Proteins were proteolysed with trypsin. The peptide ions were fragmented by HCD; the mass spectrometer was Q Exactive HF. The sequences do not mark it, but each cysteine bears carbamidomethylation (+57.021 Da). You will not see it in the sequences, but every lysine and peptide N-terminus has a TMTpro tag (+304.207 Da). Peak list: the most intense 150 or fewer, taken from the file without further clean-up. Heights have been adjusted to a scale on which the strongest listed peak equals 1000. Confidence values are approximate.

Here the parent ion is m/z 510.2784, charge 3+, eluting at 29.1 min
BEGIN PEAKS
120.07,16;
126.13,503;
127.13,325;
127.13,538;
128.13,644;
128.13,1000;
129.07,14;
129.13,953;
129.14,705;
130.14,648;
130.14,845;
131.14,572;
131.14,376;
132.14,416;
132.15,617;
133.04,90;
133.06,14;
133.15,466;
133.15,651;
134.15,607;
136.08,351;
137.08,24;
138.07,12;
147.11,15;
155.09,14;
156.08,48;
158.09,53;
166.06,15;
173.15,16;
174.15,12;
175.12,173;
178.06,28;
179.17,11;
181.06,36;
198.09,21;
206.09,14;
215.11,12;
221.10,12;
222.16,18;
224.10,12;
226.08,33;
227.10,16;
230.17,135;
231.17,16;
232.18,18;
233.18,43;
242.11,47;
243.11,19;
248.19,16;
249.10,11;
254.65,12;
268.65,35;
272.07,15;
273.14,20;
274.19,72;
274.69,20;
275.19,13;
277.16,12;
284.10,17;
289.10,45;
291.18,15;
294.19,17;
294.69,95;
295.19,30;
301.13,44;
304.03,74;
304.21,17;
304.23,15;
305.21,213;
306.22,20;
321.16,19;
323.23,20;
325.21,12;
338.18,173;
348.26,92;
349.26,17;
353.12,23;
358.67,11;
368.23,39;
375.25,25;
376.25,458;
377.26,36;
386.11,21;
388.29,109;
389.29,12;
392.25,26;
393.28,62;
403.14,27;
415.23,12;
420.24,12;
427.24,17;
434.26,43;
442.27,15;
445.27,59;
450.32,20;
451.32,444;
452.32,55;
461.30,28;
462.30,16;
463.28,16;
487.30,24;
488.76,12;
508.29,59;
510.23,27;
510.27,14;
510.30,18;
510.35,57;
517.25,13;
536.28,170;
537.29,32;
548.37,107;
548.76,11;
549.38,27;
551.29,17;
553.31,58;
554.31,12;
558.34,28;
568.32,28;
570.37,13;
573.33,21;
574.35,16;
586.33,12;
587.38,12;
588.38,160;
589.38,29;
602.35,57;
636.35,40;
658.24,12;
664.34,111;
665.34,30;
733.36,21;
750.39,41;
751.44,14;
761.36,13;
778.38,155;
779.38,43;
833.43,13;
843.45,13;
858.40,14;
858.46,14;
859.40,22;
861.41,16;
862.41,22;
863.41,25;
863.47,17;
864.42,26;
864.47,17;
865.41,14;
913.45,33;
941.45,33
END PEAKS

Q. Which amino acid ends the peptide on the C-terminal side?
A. Lysine, i.e. K.

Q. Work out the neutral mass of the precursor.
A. That works out to 1527.813 Da: (m/z − 1.00728) × 3.

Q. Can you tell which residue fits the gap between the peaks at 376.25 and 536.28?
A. The match is cysteine (C) with carbamidomethylation: gap 160.03, residue mass 160.03.

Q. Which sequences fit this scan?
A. ACQNYHK (prob. 0.99)

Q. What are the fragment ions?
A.
| m/z | ion |
|---|---|
| 451.32 | y1 |
| 588.38 | y2 |
| 294.69 | y2 2+ |
| 751.44 | y3 |
| 376.25 | b1 |
| 536.28 | b2 |
| 664.34 | b3 |
| 778.38 | b4 |
| 941.45 | b5 |
| 570.37 | y2-H2O |
| 488.76 | y5-NH3 2+ |
| 761.36 | b4-NH3 |
| 348.26 | a1 |
| 508.29 | a2 |
| 636.35 | a3 |
| 750.39 | a4 |
| 913.45 | a5 |
| 215.11 | QN-CO internal |
| 243.11 | QN internal |
| 273.14 | YH-CO internal |
| 289.10 | CQ internal |
| 301.13 | YH internal |
| 403.14 | CQN internal |
| 133.04 | C(cam) immonium |
| 136.08 | Y immonium |
| 305.21 | whole tag |
| 126.13 | tag reporter |
| 127.13 | tag reporter |
| 127.13 | tag reporter |
| 128.13 | tag reporter |
| 128.13 | tag reporter |
| 129.13 | tag reporter |
| 129.14 | tag reporter |
| 130.14 | tag reporter |
| 130.14 | tag reporter |
| 131.14 | tag reporter |
| 131.14 | tag reporter |
| 132.14 | tag reporter |
| 132.15 | tag reporter |
| 133.15 | tag reporter |
| 133.15 | tag reporter |
| 134.15 | tag reporter |
| 137.08 | Y immonium 13C |
| 295.19 | y2 2+ 13C |
| 306.22 | whole tag 13C |
| 349.26 | a1 13C |
| 377.26 | b1 13C |
| 452.32 | y1 13C |
| 537.29 | b2 13C |
| 589.38 | y2 13C |
| 665.34 | b3 13C |
| 779.38 | b4 13C |

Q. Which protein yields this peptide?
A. Phosphatidylcholine transfer protein (Pctp, P53809), residues 206 to 212.

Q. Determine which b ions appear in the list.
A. b1, b2, b3, b4 and b5.